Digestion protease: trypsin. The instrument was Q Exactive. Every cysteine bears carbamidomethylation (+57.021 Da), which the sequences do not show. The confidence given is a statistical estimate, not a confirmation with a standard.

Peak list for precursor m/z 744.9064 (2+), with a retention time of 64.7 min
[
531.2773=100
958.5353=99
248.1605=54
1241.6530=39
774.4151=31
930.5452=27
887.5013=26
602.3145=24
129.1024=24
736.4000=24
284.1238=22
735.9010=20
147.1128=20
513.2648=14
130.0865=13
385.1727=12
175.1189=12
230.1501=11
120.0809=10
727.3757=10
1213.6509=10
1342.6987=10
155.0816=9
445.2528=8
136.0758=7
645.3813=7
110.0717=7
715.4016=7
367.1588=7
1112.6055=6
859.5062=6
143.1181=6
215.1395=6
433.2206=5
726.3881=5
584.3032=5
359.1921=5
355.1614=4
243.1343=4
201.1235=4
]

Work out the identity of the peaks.
y1 = 147.1128, y2 = 248.1605, y5 = 531.2773, y6 = 602.3145, y7 = 715.4016, b3 = 433.2206, b6 = 774.4151, b7 = 887.5013, b8 = 958.5353, b10 = 1112.6055, b11 = 1241.6530, b12 = 1342.6987, y1-H2O = 129.1024, y1-NH3 = 130.0865, y2-H2O = 230.1501, y3-H2O = 359.1921, y5-H2O = 513.2648, y6-H2O = 584.3032, a7 = 859.5062, a8 = 930.5452, a11 = 1213.6509, parent-H2O 2+ = 735.9010, parent-NH3 2+ = 736.4000, int. PG = 155.0816, int. EL-CO = 215.1395, int. EL = 243.1343, int. PGE = 284.1238, int. APGE = 355.1614, int. PGET = 385.1727, Imm-F = 120.0809

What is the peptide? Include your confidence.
{"RFELVEIAPGETK": 0.99}

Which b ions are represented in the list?
b3, b6, b7, b8, b10, b11 and b12.

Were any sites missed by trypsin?
It contains 1, located after R1.

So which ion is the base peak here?
mz=531.2773; ion=y5; description=the last 5 residues (PGETK), charge 1+

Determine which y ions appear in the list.
y1, y2, y5, y6 and y7.